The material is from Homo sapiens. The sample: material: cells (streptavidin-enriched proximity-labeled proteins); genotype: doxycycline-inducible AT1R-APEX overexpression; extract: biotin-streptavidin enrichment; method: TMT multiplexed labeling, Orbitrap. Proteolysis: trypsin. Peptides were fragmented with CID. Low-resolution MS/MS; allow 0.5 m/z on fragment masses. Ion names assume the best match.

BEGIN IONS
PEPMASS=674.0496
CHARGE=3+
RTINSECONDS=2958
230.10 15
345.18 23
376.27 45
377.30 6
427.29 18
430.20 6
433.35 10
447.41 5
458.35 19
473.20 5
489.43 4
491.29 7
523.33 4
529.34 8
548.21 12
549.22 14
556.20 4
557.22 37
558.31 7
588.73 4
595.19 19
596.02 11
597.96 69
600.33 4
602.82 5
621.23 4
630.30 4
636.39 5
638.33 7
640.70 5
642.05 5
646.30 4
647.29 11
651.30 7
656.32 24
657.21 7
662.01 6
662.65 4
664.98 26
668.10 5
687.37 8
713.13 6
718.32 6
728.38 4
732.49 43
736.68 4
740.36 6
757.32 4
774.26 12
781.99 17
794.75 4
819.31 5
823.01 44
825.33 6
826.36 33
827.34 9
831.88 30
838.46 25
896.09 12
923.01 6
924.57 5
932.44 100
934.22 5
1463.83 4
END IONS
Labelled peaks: 376.27 (y1), 491.29 (y2), 548.21 (y3), 647.29 (y4), 718.32 (y5), 597.96 (y9++), 1463.83 (y12), 732.49 (y12++), 781.99 (y13++), 838.46 (y14++), 345.18 (b1), 458.35 (b2), 557.22 (b3), 826.36 (b6), 595.19 (b9++), 687.37 (b11++), 823.01 (b14++), 473.20 (y2-H2O), 630.30 (y4-NH3), 636.39 (b4-H2O), 430.20 (a2), 529.34 (a3), 668.10 (precursor-H2O+++), 377.30 (y1 M+1), 558.31 (b3 M+1), 827.34 (b6 M+1)
Leading candidate: [TMT6plex]-DIVPGDIVEIAVGDK[TMT6plex] with a sodium ion in place of a proton (+21.982 Da); the site is not settled (90%)
Protein: Sarcoplasmic/endoplasmic reticulum calcium ATPase 2 (ATP2A2, P16615)
Residues: 144-158
Neutral mass: 2019.127 Da